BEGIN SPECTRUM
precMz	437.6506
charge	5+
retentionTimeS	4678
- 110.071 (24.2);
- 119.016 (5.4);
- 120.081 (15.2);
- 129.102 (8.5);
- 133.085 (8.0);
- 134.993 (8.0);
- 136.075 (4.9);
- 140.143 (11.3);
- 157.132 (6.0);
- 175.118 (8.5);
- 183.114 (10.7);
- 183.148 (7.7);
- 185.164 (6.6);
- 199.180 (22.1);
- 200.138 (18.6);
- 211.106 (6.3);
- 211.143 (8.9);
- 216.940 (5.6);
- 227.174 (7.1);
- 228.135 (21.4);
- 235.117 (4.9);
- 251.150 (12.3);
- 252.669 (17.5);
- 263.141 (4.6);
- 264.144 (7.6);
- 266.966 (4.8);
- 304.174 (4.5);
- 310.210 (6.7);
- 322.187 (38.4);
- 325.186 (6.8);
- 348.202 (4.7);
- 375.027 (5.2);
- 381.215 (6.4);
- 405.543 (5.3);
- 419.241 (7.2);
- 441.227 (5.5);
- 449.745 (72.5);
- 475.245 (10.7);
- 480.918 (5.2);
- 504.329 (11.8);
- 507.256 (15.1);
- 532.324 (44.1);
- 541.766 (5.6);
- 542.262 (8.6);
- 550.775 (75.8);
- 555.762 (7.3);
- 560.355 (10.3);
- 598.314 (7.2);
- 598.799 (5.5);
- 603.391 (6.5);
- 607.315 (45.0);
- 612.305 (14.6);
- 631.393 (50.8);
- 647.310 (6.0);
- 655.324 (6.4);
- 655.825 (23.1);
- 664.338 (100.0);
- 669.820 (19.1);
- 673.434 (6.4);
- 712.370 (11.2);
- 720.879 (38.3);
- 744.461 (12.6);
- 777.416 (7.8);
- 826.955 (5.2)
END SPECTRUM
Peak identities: 175.12 (y1), 381.22 (y5^2), 449.75 (y6^2), 507.26 (y7^2), 550.78 (y8^2), 607.32 (y9^2), 664.34 (y10^2), 720.88 (y11^2), 480.92 (y11^3), 777.42 (y12^2), 826.96 (y13^2), 322.19 (b3), 419.24 (b4), 532.32 (b5), 631.39 (b6), 441.23 (y6-17^2), 541.77 (y8-18^2), 542.26 (y8-17^2), 598.31 (y9-18^2), 598.80 (y9-17^2), 655.83 (y10-17^2), 712.37 (y11-17^2), 304.17 (b3-18), 157.13 (a2), 504.33 (a5), 183.15 (int PL-28), 199.18 (int IL-28), 200.14 (int LN-28), 211.14 (int PL), 227.17 (int IL), 228.14 (int LN), 235.12 (int HP), 251.15 (int LH), 310.21 (int PLV), 348.20 (int LHP), 110.07 (imm. H)
Match: ALHPLVILNISDHWIRMR (0.99)
Modified residues: none; Chemical formula: C100H162N30O23S; Calculated monoisotopic mass: 2183.2150 Da; Share of listed intensity explained: 76%; Source protein: COP9 signalosome complex subunit 6 (COPS6, Q7L5N1); Residues: 42-59; Organism: Homo sapiens; Stretches of unproven order: A1-H3, W14-M17

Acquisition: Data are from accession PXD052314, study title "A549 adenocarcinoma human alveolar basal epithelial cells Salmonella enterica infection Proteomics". Species in the dataset: Escherichia coli and Homo sapiens. Which protease was used? None; the peptides were measured undigested. Tandem mass spectra were obtained on Orbitrap Exploris 480 by means of HCD fragmentation.